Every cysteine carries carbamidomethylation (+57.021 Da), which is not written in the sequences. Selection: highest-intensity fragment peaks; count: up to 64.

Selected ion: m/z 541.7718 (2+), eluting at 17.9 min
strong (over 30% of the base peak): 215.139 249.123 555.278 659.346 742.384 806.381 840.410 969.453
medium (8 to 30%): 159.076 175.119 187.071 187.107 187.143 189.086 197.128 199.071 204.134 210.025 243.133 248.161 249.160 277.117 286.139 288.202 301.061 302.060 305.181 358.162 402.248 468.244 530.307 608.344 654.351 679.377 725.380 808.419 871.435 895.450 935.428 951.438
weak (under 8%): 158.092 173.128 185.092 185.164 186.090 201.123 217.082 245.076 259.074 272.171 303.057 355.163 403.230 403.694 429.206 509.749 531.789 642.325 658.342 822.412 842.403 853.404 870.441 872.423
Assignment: LEDAVSYGTK (high)
Calculated monoisotopic mass: 1081.5292 Da | Mass error: -0.1 ppm | Share of listed intensity explained: 46% | Bond coverage: 8 of 9 | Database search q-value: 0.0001 | Order not shown by the fragments: T9-K10
Interpreted peaks:
int(GT) 159.076
int(DA) 187.071
int(VS) 187.107
a2 215.139
int(ED-CO) 217.082
b2 243.133
int(ED) 245.076
y2 248.161
int(DAV) 286.139
y3 305.181
b3 358.162
y4 468.244
y5 555.278
y6 654.351
y7 725.380
y8 840.410
y9-H2O 951.438
y9 969.453
Probably co-isolated: FEM(ox)EQNLR (2+, m/z 541.75): y1 175.119, b2 277.117, y2 288.202, y3 402.248, y4 530.307, y5 659.346, y6 806.381, y7 935.428

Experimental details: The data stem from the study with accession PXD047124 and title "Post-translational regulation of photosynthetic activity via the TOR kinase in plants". Sampled organism(s): Nicotiana benthamiana. Sample details: material: leaf; treatment: biotin labelling; time: 2 h; extract: streptavidin enrichment of biotinylated proteins. The protease used was trypsin. Fragmentation: HCD; instrument: Q Exactive.